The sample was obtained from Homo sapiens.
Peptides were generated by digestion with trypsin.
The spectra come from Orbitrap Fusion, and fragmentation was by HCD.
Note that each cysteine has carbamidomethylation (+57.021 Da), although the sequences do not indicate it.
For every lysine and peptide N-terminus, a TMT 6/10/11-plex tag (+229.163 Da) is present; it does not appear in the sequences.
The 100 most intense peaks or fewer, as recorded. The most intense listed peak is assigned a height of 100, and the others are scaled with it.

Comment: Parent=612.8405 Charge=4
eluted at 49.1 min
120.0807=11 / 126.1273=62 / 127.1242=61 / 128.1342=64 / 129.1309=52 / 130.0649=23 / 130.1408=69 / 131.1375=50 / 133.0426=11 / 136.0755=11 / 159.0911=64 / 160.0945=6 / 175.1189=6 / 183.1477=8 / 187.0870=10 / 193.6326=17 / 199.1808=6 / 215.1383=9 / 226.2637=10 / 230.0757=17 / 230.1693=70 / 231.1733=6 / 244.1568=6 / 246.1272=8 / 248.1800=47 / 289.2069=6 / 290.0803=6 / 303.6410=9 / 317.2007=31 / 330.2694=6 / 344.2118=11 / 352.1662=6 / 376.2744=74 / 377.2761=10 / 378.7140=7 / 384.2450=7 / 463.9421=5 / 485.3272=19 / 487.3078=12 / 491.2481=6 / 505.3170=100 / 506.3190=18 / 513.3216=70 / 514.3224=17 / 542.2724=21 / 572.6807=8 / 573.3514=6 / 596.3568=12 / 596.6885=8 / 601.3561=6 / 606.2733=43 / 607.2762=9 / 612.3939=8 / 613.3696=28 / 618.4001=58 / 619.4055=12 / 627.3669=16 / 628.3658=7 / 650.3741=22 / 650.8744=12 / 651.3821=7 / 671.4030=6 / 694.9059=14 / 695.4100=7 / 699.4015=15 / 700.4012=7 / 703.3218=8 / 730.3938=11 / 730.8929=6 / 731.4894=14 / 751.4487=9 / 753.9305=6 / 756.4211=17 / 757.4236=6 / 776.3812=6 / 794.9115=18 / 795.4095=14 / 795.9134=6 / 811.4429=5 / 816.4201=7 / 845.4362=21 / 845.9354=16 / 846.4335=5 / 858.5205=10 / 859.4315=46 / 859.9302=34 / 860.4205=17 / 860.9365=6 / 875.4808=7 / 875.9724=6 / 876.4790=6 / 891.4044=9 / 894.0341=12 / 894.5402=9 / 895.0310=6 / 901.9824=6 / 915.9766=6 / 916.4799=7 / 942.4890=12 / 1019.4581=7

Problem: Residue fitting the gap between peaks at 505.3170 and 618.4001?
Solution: The peaks are 113.0831 apart, matching leucine or isoleucine (L/I) with residue mass 113.0841.

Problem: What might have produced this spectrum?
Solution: SPVWGADKCEELLEK
Chance of being right: 99%
Could also be: none close

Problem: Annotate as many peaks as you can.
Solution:
126.1273: tag reporter
127.1242: tag reporter
128.1342: tag reporter
129.1309: tag reporter
130.1408: tag reporter
131.1375: tag reporter
133.0426: C(cam) immonium
159.0911: W immonium
160.0945: W immonium 13C
230.1693: cleaved tag
231.1733: cleaved tag 13C
244.1568: y2-18(2+)
289.2069: a1
290.0803: internal CE
317.2007: b1
376.2744: y1
377.2761: y1 13C
485.3272: a3
487.3078: y2-18
505.3170: y2
506.3190: y2 13C
513.3216: b3
514.3224: b3 13C
618.4001: y3
619.4055: y3 13C
650.3741: b8(2+)
650.8744: b8(2+) 13C
651.3821: b8(2+) 13C2
671.4030: a4
699.4015: b4
700.4012: b4 13C
730.3938: b9(2+)
730.8929: b9(2+) 13C
731.4894: y4
753.9305: y8(2+)
756.4211: b5
757.4236: b5 13C
776.3812: internal KCEE
794.9115: b10(2+)
795.4095: b10(2+) 13C
795.9134: b10(2+) 13C2
811.4429: y9(2+)
859.4315: b11(2+)
859.9302: b11(2+) 13C
875.4808: y11(2+)
915.9766: b12(2+)
916.4799: b12(2+) 13C
942.4890: b7